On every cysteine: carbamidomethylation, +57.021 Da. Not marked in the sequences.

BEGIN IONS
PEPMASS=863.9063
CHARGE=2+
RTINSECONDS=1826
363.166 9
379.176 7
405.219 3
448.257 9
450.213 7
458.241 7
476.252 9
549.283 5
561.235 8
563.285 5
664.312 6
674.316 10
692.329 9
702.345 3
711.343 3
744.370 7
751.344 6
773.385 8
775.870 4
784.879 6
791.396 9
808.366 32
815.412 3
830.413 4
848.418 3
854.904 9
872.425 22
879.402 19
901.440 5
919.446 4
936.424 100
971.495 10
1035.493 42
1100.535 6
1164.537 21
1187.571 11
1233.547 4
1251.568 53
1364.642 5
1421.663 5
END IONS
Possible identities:
1. ASFGLSEVGAGSDVAGM[+15.9949]R (prob. 0.99)
Chemical formula: C71H115N21O27S
Theoretical neutral mass: 1725.7992 Da
Mass error: -0.7 ppm
Explained intensity: 97%
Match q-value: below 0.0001
Source protein: Acyl-CoA dehydrogenase (mmgC3, A0A0D8FUZ2)
Protein positions: 120-137
Organism: Ferrimicrobium acidiphilum
Precursor neutral mass: 1725.798 Da
Order not shown by the fragments: A1-S2, G16-R18
Identified fragments:
  363.166 b4
  379.176 y3
  448.257 a5
  450.213 y4
  458.241 b5-H2O
  476.252 b5
  549.283 y5
  563.285 b6
  664.312 y6
  674.316 b7-H2O
  692.329 b7
  711.343 y15++
  744.370 y8-CH4SO
  751.344 y7
  773.385 b8-H2O
  775.870 y16-H2O++
  784.879 y16++
  791.396 b8
  808.366 y8
  830.413 b9-H2O
  848.418 b9
  854.904 prec-H2O++
  872.425 y10-CH4SO
  879.402 y9
  901.440 b10-H2O
  919.446 b10
  936.424 y10
  971.495 y11-CH4SO
  1035.493 y11
  1100.535 y12-CH4SO
  1164.537 y12
  1187.571 y13-CH4SO
  1233.547 y13-H2O
  1251.568 y13
  1364.642 y14
  1421.663 y15

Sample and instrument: Sampled organism(s): Ferrimicrobium acidiphilum DSM 19497. Conditions of this sample: strain: DSM 19497; material: cells. Protein cleavage by trypsin. Setup: Orbitrap Fusion, HCD.